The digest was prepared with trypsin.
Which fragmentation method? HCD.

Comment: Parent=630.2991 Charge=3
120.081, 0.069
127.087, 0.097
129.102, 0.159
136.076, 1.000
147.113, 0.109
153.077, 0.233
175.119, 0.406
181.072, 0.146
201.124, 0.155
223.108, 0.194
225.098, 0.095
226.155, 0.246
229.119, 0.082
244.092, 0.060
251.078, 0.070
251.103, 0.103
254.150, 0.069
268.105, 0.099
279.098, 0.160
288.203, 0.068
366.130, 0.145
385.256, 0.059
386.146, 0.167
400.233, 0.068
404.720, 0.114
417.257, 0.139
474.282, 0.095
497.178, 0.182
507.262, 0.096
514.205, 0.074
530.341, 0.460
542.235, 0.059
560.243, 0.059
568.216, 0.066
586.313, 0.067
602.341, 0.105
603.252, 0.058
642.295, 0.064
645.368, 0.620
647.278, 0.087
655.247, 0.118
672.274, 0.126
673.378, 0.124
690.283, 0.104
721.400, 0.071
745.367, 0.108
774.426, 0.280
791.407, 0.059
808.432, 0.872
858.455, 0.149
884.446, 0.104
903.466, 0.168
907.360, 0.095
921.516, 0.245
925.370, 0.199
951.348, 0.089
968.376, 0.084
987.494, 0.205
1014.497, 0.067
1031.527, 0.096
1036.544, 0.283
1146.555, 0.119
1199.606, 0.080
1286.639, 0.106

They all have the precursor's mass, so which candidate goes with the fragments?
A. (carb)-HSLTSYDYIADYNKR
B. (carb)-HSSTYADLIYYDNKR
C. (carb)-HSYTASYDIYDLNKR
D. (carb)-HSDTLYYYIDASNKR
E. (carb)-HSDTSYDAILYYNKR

C, sequence (carb)-HSYTASYDIYDLNKR. Per candidate, the matched b and y ions number 4 for A, 6 for B, 15 for C, 4 for D and 4 for E.

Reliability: 0.99
Identified fragments:
| m/z | ion |
|---|---|
| 136.076 | imm. Y |
| 153.077 | a1 |
| 175.119 | y1 |
| 181.072 | b1 |
| 201.124 | int(DI-CO) |
| 223.108 | int(SY-CO) |
| 229.119 | int(DI) |
| 251.103 | int(SY) |
| 268.105 | b2 |
| 279.098 | int(YD) |
| 366.130 | int(SYD) |
| 400.233 | y3-NH3 |
| 404.720 | y6²⁺ |
| 417.257 | y3 |
| 514.205 | b4-H2O |
| 530.341 | y4 |
| 603.252 | b5 |
| 645.368 | y5 |
| 672.274 | b6-H2O |
| 690.283 | b6 |
| 791.407 | y6-NH3 |
| 808.432 | y6 |
| 921.516 | y7 |
| 968.376 | b8 |
| 1036.544 | y8 |
| 1199.606 | y9 |
| 1286.639 | y10 |